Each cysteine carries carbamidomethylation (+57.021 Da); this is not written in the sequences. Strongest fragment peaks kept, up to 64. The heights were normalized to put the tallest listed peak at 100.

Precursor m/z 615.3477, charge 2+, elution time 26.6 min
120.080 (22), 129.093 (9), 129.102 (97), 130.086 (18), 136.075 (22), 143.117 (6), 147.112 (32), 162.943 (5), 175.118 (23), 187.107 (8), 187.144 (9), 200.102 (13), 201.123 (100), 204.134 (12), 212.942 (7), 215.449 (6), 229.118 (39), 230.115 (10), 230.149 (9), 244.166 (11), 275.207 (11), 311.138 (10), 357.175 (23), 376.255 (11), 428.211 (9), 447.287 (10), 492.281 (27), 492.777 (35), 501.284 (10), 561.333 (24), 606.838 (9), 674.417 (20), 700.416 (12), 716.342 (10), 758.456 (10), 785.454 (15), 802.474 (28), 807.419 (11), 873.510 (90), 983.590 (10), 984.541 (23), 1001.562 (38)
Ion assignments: y1 at 147.112, y2 at 275.207, y4 at 447.287, y5 at 561.333, y6 at 674.417, y7 at 802.474, y8 at 873.510, y9 at 1001.562, y9++ at 501.284, b2 at 229.118, b3 at 357.175, b4 at 428.211, y1-H2O at 129.102, y1-NH3 at 130.086, y7-NH3 at 785.454, y9-NH3 at 984.541, y9-H2O++ at 492.281, y9-NH3++ at 492.777, a2 at 201.123, int(QA) at 200.102
Putative IDs:
* DLQAQLNTAKK (confident, 99%)
Calculated monoisotopic mass: 1228.6776 Da
Bond coverage: 8 of 10
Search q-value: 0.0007
Neutral mass: 1228.681 Da
Stretches of unproven order: D1-L2, T8-A9

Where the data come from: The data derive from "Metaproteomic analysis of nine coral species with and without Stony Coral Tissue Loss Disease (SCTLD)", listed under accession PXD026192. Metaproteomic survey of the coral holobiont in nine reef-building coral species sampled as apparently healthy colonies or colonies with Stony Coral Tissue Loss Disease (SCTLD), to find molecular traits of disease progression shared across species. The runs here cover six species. Sample details: organism: Dichocoenia stokesii; material: coral nubbin (tissue with skeleton). The proteins were cleaved with trypsin. Which instrument? Orbitrap Fusion Lumos.